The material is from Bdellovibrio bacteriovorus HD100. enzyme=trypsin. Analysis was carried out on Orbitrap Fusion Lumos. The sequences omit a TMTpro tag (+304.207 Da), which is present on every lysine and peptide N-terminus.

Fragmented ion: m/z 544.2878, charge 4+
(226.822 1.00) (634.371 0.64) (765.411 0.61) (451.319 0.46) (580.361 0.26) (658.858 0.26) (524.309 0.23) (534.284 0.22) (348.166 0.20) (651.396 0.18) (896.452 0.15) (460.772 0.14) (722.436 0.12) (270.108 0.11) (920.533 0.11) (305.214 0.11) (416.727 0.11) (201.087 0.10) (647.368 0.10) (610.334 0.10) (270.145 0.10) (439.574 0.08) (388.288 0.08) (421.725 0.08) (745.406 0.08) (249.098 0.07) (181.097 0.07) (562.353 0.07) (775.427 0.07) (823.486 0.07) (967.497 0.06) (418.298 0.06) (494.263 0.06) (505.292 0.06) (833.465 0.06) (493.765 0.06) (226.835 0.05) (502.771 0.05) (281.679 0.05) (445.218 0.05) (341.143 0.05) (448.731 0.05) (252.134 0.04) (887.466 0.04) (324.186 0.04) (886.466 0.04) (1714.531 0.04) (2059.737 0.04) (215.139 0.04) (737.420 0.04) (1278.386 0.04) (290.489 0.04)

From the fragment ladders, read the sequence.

The precursor at m/z 544.2878, charge 4+, has a neutral mass of 2173.122 Da.

y ions, from the C-terminus, starting at water plus a proton (19.018):
y1 451.319: +432.301 = K(+304.21)
y2 580.361: +129.042 = E
y3 651.396: +71.035 = A
y4 722.436: +71.040 = A
y5 823.486: +101.050 = T
y6 920.533: +97.047 = P
End of the y ladder to MH+: 1253.60 = residues not identified by this step

The b ladder begins at 1.007 (a proton) and is read from the N-terminus:
b1 418.298: +417.291 = L/I with the terminal +304.21
b3 634.371: +216.073 = a gap that may be D + T, or E + S (this step gives no order)
b4 765.411: +131.040 = M
b5 896.452: +131.041 = M
b6 967.497: +71.045 = A

The complement of y 920.533 lies 287.11 from b 967.497: residues not identified by this step

What the steps support is L[216.073]MMA[287.11]PTAAEK; they leave the rest open. Leu and Ile weigh the same, so both are written L.

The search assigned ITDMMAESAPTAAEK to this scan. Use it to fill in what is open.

216.073 = TD (calculated 216.075)
287.11 = ESA (calculated 287.112)
Total: 2173.126 Da calculated, 2173.122 Da from the precursor.

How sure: 0.99
Labelled peaks: int AE = 201.087; int APT-18 = 252.134; int APT = 270.145; y2-18^2 = 281.679; tag ion = 305.214; b1 = 418.298; y1 = 451.319; y6^2 = 460.772; y2-18 = 562.353; y2 = 580.361; b3 = 634.371; y3 = 651.396; y4 = 722.436; a4 = 737.420; b4 = 765.411; y5 = 823.486; b5 = 896.452; y6 = 920.533; b6 = 967.497